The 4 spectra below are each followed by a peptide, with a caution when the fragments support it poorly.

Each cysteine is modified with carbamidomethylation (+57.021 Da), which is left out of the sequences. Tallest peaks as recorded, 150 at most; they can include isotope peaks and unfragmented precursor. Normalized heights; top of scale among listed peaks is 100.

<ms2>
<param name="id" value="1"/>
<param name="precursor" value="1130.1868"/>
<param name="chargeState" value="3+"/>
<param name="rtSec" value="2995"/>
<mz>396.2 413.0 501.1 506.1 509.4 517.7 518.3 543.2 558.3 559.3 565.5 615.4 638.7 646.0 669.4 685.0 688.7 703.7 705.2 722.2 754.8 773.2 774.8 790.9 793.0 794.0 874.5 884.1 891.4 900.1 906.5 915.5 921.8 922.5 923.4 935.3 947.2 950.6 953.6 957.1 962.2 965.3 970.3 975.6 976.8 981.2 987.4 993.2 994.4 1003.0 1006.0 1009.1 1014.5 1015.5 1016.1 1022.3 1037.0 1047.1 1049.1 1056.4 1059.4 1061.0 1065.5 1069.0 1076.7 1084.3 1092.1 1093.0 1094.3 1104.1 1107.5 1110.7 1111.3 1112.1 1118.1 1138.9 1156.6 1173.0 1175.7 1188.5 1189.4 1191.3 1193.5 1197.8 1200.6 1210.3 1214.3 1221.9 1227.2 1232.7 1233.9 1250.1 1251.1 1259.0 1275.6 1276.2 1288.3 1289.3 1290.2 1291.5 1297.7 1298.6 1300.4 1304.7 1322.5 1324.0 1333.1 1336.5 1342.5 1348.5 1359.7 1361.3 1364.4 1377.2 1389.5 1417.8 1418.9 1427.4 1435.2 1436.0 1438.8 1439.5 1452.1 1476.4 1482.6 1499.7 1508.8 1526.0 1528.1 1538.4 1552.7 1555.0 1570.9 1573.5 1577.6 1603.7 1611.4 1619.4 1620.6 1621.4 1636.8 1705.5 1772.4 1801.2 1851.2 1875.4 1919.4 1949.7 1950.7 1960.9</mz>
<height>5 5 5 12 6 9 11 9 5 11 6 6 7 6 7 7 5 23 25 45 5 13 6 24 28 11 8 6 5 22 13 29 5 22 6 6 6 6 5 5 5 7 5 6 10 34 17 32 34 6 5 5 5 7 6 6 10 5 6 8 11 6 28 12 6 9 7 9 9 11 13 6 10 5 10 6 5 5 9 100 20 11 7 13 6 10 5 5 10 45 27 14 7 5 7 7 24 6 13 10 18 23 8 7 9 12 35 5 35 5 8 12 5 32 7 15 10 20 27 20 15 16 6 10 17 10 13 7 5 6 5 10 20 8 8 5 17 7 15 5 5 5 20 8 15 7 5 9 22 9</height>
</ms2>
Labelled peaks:
a5	506.1
y5	518.3
y7-NH3	705.2
y7	722.2
b8-H2O	773.2
y8	793.0
y8 13C	794.0
b10	987.4
y10	993.2
b20 2+	1069.0
b23-H2O 2+	1188.5
y12	1193.5
b23 2+	1197.8
y23 2+	1200.6
b24 2+	1232.7
y24 2+	1250.1
b13-H2O or b25-H2O 2+	1288.3
b25 2+	1297.7
y25 2+	1298.6
b26-H2O 2+	1324.0
b26 2+	1333.1
y26 2+	1342.5
y27 2+	1377.2
y28 2+	1427.4
b28 2+	1435.2
y29 2+	1508.8
b32 2+	1620.6
b19	1950.7
Sequences that fit:
1. SLGIYVASPVFDGADEDDVWGTVAEAGM[+15.9949]ANDAK at M+2: 0.90
Modified residues: oxidation on M28 | Cleavages seen: 16 of 32 | Protein's organism: Trichococcus patagoniensis | Order not fixed by the main ion series: S1-I4, F11-V19, T22-V23, G27-M28, A29-A32

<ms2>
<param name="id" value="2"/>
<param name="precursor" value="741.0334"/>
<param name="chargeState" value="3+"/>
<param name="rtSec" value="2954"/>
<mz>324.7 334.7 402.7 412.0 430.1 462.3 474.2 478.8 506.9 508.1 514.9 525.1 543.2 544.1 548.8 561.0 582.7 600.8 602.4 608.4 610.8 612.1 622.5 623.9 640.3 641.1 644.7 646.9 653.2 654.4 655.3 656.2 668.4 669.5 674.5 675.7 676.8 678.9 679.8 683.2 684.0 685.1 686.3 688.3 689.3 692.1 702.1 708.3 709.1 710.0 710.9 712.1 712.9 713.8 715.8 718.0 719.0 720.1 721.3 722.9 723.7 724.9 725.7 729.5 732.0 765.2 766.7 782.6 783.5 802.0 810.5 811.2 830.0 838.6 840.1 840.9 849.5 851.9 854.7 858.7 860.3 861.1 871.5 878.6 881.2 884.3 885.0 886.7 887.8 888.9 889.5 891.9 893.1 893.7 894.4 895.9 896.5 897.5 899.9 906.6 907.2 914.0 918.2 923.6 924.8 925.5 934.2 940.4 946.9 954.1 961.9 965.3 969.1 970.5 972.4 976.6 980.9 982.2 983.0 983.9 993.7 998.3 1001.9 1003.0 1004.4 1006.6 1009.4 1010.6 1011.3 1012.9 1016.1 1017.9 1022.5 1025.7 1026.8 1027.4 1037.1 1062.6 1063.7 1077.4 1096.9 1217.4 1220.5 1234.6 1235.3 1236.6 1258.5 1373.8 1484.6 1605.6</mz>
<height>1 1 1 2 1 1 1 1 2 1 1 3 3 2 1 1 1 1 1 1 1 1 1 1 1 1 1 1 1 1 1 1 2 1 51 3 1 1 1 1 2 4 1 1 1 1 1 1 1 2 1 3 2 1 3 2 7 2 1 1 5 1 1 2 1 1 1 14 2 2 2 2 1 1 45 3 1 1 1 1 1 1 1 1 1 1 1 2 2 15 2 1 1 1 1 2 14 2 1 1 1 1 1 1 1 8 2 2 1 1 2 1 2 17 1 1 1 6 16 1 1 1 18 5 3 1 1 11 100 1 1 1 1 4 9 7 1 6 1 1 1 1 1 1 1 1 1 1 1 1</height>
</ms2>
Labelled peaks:
b6-H2O	525.1
b6	543.2
b6 13C	544.1
y19 3+	674.5
y20 3+	712.1
y14 2+	782.6
b15 2+	810.5
y15 2+	840.1
y16 2+	896.5
y19-H2O 2+	1001.9
y9-H2O	1004.4
y19 2+	1011.3
Sequences that fit:
1. SLGN[+0.9840]GIDPMDVVEKYGADALR: 0.85
2. something unlisted: 0.15
Modified residues: deamidation on N4 | Cleavages seen: 6 of 20 | Protein's organism: Trichococcus patagoniensis | Order not fixed by the main ion series: G3-G5, P8-Y15, G16-R21

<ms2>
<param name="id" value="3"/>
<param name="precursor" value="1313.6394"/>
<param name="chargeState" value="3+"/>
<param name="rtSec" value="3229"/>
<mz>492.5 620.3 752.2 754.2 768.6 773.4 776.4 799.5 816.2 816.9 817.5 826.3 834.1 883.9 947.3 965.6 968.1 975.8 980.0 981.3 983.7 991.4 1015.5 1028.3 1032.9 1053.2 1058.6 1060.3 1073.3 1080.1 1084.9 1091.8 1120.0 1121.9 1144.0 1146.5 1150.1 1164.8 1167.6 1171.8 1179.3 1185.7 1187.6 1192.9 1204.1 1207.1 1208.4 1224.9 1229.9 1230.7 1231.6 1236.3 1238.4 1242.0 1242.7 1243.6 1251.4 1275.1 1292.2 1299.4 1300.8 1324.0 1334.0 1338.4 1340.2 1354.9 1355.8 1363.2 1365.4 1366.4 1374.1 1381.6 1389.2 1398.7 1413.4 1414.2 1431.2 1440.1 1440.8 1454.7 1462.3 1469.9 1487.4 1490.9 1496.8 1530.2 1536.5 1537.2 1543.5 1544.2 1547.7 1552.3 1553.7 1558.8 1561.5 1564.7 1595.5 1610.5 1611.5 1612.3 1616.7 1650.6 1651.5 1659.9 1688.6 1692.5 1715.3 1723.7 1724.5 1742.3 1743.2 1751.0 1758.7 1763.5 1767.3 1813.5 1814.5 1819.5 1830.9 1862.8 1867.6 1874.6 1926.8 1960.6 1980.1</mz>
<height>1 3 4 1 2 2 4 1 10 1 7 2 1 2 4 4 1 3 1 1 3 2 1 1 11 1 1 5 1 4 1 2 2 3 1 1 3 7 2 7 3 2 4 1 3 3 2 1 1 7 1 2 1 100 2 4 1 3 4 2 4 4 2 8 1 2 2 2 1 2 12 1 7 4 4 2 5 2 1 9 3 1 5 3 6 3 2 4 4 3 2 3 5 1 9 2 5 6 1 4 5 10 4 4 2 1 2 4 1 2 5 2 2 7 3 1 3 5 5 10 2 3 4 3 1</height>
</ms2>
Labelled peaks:
y8	816.2
y9	947.3
b20-NH3 2+	1032.9
y10	1060.3
b22 2+	1171.8
y21 2+	1179.3
y34 3+	1242.0
b12	1299.4
b25 2+	1374.1
b28 2+	1561.5
y14	1595.5
b30-H2O 2+	1650.6
b32 2+	1723.7
y34 2+	1862.8
Sequences that fit:
1. TLPTPMM[+15.9949]NIINGGSHADNSIDFQEFMIMPVGAPTFK at M+1: 0.45
2. TLPTPM[+15.9949]MNIINGGSHADNSIDFQEFMIMPVGAPTFK at M+1: 0.35
3. TLPTPM[+15.9949]MNIINGGSHADN[+0.9840]SIDFQEFMIMPVGAPTFK: 0.10
Protein's organism: Trichococcus patagoniensis

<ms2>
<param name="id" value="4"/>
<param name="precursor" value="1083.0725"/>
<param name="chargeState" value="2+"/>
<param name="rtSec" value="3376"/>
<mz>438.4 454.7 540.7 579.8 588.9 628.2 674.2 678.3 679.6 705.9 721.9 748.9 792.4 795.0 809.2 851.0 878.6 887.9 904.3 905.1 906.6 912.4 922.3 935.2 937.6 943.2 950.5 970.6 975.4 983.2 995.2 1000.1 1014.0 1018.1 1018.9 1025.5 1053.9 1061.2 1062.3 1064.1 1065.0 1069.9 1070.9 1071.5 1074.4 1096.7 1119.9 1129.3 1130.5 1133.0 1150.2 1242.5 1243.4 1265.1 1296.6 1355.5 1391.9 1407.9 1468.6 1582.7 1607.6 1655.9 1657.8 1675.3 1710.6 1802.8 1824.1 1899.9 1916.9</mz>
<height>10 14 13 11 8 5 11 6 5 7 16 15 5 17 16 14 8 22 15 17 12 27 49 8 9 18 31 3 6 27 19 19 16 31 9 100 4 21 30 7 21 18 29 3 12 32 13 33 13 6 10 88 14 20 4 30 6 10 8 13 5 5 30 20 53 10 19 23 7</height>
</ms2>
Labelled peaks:
b7	809.2
b8-H2O	904.3
b8-NH3	905.1
y15 2+	912.4
b8	922.3
y17 2+	1025.5
precursor-NH3 2+	1074.4
y9	1129.3
y9 13C	1130.5
y10	1242.5
y10 13C	1243.4
y11	1355.5
y12	1468.6
y13	1582.7
y14	1710.6
b16	1916.9
Sequences that fit:
1. NPELQNLLLDDYFVEITK at M+1: 0.99
Modified residues: none | Cleavages seen: 9 of 17 | Protein's organism: Trichococcus patagoniensis | Order not fixed by the main ion series: P2-E3, D10-I16, T17-K18

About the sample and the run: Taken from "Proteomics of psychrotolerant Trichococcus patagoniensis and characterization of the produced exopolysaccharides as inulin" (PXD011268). The specimen is from Trichococcus patagoniensis. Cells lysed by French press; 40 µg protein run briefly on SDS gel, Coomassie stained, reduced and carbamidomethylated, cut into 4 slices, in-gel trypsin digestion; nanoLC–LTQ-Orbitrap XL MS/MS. The peptides come from proteins digested with trypsin. Fragmentation mode: CID. Fragment tolerance: 0.5 m/z.